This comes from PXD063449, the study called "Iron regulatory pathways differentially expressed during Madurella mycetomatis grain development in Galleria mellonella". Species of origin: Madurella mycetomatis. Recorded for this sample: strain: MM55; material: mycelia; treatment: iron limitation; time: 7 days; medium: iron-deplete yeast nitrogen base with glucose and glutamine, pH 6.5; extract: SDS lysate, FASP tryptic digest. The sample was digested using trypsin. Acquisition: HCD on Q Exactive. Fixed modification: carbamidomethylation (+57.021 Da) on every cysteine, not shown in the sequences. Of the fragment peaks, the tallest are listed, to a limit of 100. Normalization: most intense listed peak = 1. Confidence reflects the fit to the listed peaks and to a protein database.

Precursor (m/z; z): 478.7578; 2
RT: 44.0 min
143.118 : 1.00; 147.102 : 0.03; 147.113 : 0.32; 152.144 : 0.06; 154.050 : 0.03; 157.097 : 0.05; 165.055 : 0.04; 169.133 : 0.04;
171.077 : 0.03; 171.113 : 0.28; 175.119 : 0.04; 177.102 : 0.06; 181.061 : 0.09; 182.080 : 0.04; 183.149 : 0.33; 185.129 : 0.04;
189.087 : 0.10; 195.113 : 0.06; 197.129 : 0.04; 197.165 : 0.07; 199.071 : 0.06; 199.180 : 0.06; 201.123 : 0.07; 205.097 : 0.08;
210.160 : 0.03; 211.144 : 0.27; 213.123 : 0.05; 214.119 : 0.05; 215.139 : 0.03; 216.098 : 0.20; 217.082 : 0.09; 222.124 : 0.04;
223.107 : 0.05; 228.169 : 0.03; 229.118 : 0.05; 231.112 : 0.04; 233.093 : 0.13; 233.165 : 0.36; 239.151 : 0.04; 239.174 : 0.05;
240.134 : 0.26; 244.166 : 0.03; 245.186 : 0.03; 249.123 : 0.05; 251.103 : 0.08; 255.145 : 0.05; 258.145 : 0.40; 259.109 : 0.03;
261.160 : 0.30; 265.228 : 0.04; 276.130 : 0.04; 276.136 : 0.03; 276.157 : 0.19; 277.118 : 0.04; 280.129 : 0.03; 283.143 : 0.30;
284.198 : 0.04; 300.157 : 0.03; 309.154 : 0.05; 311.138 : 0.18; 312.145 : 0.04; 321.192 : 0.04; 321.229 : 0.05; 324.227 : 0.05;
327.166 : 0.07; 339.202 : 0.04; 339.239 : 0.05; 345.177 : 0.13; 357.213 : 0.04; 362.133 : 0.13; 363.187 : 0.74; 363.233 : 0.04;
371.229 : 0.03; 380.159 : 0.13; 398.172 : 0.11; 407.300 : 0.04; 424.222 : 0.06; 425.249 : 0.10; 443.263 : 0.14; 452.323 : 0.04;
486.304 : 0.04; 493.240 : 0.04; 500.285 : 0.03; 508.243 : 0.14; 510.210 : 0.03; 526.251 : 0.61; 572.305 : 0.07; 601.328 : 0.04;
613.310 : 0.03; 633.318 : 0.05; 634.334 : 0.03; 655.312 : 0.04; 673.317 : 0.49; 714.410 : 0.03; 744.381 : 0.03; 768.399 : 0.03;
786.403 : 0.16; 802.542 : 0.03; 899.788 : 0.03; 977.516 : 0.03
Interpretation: GLLFYSEK
Match confidence: 99%
Mass error: -0.5 ppm
Backbone bonds with an ion: 6 of 7
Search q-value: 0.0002
Protein match: PH domain-containing protein (MMYC01_201782, A0A175VVQ1)
Location: 148-155
Order not fixed by the main ion series: G1-L2
Labelled peaks:
a2	143.12
y1	147.11
b2	171.11
int SE-CO	189.09
int SE-H2O	199.07
int SE	217.08
int YS-CO	223.11
int YS-H2O	233.09
int LF-CO	233.17
int YS	251.10
y2-H2O	258.15
int LF	261.16
y2	276.16
int FY-CO	283.14
b3	284.20
int FY	311.14
y3-H2O	345.18
y3	363.19
int FYS-H2O	380.16
int FYS	398.17
int LFY	424.22
y4-H2O	508.24
y4	526.25
y5-H2O	655.31
y5	673.32
y6-H2O	768.40
y6	786.40